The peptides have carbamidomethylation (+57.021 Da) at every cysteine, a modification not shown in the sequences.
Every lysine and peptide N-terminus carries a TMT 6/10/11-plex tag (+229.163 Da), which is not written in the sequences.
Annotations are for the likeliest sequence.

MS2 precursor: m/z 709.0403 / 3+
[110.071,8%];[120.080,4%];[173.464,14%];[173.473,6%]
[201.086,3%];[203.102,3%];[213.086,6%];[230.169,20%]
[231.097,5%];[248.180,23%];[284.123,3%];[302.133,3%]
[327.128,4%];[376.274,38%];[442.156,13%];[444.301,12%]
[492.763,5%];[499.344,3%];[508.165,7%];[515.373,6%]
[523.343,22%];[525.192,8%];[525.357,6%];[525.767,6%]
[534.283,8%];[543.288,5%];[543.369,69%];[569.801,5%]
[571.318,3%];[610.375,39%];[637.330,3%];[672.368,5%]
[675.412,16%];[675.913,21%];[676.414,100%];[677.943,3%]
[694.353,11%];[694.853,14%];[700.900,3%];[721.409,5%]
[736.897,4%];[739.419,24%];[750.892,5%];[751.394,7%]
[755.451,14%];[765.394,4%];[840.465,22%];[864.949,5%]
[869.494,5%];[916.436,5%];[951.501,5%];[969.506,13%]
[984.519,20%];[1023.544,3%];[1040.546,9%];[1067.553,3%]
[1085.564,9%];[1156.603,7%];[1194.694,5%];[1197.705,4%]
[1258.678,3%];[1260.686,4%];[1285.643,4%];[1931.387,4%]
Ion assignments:
- 543.369: b3
- 610.375: y3
- 376.274: y1
- 739.419: y4
- 840.465: y5
- 523.343: y2
- 984.519: b7
- 230.169: tag ion
- 755.451: b5
- 442.156: PDND internal
- 969.506: y6
- 444.301: b2
- 1040.546: y7
- 1085.564: b8
- 1156.603: b9
- 515.373: a3
- 525.357: b3-H2O
- 213.086: PD internal
- 869.494: b6
- 951.501: y6-H2O
- 721.409: y4-H2O
- 231.097: ET internal
- 1285.643: b10
- 327.128: PDN internal
- 120.080: immonium F
- 1067.553: b8-H2O
- 302.133: TAE internal
- 284.123: TAE-H2O internal
- 201.086: AE internal
- 203.102: ET-CO internal
Top candidate: LTVPDNDTAETESFK
Conf.: 0.99
Modifications: only the fixed ones
Elemental formula: C87[13C]8H151N19[15N]2O33
Precursor error: -0.1 ppm
Matched intensity: 55%
Cleavages seen: 12 of 14
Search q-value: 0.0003
Protein: UDENN domain-containing protein (CTHT_0039100, G0S3W3)
Organism: Chaetomium thermophilum
Stretches of unproven order: L1-T2, P4-D5

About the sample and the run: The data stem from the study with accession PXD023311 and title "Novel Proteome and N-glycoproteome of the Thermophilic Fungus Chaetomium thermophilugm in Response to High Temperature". The material is from Thermochaetoides thermophila. Recorded for this sample: strain: CGMCC 3.17990; material: mycelium; medium: CCM medium; time: 3 days growth; temperature: 30, 50 and 55 °C mixed in one TMT set; fraction: 6. For digestion, trypsin was used. Note that the data were acquired on Q Exactive Plus with HCD fragmentation.